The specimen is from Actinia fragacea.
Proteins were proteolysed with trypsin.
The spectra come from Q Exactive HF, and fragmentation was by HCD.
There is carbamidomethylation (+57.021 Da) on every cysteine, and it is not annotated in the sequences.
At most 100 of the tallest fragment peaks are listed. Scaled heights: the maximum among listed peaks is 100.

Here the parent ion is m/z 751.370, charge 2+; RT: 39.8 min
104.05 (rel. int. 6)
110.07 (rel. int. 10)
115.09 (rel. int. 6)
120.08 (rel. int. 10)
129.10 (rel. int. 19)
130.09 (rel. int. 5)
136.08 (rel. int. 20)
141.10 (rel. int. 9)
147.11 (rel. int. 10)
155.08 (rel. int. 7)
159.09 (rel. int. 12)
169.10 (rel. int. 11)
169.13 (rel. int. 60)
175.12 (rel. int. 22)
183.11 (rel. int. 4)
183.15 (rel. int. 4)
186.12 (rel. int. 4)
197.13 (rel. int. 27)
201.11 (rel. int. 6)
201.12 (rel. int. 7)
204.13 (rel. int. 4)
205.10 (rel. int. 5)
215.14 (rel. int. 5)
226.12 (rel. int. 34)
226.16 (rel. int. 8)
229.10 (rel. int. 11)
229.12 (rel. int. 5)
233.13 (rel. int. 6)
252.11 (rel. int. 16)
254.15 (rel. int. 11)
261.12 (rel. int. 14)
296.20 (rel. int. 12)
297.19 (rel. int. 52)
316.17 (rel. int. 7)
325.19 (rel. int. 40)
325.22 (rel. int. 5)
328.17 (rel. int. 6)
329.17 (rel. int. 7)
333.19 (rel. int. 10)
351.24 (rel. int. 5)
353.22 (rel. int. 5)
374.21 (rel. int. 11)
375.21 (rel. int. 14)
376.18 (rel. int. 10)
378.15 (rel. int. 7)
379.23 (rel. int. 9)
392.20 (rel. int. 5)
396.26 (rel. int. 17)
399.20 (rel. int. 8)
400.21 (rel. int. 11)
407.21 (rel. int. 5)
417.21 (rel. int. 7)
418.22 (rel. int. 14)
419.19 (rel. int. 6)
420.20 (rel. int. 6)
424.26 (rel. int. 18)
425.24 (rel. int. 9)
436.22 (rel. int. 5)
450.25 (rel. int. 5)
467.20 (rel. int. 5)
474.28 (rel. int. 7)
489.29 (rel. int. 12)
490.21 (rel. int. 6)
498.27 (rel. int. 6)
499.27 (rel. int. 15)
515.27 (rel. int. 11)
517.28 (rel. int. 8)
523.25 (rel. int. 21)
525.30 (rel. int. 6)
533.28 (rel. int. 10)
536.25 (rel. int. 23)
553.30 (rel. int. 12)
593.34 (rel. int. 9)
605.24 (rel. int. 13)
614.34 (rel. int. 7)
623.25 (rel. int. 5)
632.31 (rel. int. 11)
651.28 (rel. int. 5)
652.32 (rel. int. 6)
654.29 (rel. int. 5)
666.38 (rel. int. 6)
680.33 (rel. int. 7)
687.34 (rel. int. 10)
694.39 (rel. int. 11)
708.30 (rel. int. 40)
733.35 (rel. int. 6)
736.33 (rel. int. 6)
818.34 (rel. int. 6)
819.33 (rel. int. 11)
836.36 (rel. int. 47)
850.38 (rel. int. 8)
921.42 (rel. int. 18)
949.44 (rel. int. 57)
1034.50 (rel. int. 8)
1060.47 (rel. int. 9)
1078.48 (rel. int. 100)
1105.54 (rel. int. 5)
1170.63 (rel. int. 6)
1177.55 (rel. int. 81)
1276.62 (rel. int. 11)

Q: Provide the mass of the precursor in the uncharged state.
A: Computed: 1500.725 Da. Method: (m/z − 1.00728) × 2.

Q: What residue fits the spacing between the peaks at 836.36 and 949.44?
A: That is a gap of 113.08, so it matches leucine or isoleucine (L/I) (residue mass 113.08).

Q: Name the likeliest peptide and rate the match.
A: AGPVVEIQGDEMTR
Est. probability: 99%

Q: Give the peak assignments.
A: 1078.48 (y9); 1177.55 (y10); 169.13 (PV-28 internal); 949.44 (y8); 297.19 (a4); 836.36 (y7); 325.19 (b4); 708.30 (y6); 226.12 (b3); 197.13 (PV internal); 536.25 (y4); 175.12 (y1); 424.26 (b5); 396.26 (a5); 296.20 (PVV internal); 553.30 (b6); 819.33 (y7-17); 1276.62 (y11); 254.15 (GPV internal); 687.34 (y12(2+)); 425.24 (PVVE internal); 1060.47 (y9-18); 155.08 (GP internal); 201.12 (VE-28 internal); 104.05 (imm. M); 818.34 (y7-18); 525.30 (a6); 666.38 (b7); 407.21 (y3); 651.28 (y5); 353.22 (GPVV internal); 229.12 (VE internal)

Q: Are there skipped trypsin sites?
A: None were missed.